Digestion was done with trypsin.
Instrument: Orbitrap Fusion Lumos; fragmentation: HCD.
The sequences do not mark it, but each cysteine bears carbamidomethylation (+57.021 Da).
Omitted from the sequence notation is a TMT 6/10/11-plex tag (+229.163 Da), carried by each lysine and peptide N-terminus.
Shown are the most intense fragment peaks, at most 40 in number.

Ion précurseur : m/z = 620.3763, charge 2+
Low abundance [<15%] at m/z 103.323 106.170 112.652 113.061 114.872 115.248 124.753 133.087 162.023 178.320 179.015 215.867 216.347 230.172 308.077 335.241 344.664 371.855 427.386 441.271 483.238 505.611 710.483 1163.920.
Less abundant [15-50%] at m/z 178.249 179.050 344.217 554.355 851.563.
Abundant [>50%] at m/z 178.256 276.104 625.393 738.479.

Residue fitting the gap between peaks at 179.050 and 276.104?
Gap: 97.054 | Match: proline (P) | Residue mass: 97.053

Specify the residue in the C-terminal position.
Cysteine [C].

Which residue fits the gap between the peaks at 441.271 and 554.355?
The match is leucine or isoleucine (L/I): gap 113.084, residue mass 113.084.

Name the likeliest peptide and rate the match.
- NPIAIIIPC - 99%

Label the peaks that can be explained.
y2 = 276.104; b4 = 625.393; b5 = 738.479; y1 = 179.050; b6 = 851.563; b1 = 344.217; b3 = 554.355; tag ion = 230.172; a5 = 710.483; b2 = 441.271

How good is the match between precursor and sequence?
+9.7 ppm, based on a calculated m/z of 620.3703.

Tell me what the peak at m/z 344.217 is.
m/z 344.217, ion b1, the first residue (N), charge 1+.